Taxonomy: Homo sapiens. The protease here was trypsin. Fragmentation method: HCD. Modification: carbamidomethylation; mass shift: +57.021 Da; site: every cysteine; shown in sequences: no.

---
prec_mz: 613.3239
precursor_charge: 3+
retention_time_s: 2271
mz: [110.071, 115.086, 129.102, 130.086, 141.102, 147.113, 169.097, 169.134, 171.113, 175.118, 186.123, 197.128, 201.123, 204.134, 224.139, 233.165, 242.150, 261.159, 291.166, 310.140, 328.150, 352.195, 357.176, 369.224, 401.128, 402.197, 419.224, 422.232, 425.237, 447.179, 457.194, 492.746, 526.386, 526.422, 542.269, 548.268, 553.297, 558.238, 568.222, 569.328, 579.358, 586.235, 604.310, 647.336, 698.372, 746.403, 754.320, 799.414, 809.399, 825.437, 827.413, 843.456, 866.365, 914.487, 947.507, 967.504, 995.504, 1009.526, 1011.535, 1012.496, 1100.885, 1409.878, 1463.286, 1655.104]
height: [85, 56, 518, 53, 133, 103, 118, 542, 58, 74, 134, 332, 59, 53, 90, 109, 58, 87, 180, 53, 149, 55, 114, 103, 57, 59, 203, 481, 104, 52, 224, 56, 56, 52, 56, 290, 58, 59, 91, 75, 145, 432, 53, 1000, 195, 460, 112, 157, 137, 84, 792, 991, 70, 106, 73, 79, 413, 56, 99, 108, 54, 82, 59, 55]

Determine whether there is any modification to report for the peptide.
None to report.

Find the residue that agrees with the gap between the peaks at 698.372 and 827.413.
For a gap of 129.041, the match is glutamate (E), with residue mass 129.043.

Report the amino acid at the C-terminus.
Lysine, symbol K.

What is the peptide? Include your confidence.
KLPTEEEPAPVVEQSGK
Certainty: firm
Lower-ranked matches: n/a

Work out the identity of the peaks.
| m/z | ion |
|---|---|
| 129.102 | y1-H2O+ |
| 130.086 | y1-NH3+ |
| 141.102 | internal PA-CO |
| 147.113 | y1+ |
| 169.097 | internal PA |
| 169.134 | internal PV-CO |
| 186.123 | y2-H2O+ |
| 197.128 | internal PV |
| 204.134 | y2+ |
| 291.166 | y3+ |
| 310.140 | internal PTE-H2O |
| 328.150 | internal PTE |
| 357.176 | internal VEQ |
| 402.197 | y4-NH3+ |
| 419.224 | y4+ |
| 422.232 | y8++ |
| 425.237 | internal PVVE |
| 457.194 | internal PTEE |
| 548.268 | y5+ |
| 553.297 | internal PVVEQ |
| 569.328 | b5+ |
| 586.235 | internal PTEEE |
| 647.336 | y6+ |
| 698.372 | b6+ |
| 746.403 | y7+ |
| 799.414 | a7+ |
| 809.399 | b7-H2O+ |
| 827.413 | b7+ |
| 843.456 | y8+ |
| 914.487 | y9+ |
| 967.504 | a9+ |
| 995.504 | b9+ |

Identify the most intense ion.
m/z 647.336 corresponds to y6+, i.e. the last 6 residues (VEQSGK), charge 1+.

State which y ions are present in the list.
y1, y2, y3, y4, y5, y6, y7, y8 and y9.

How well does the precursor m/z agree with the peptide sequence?
The calculated m/z is 613.3229, so the error is +1.6 ppm.

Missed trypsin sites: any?
1 left uncut: after K1.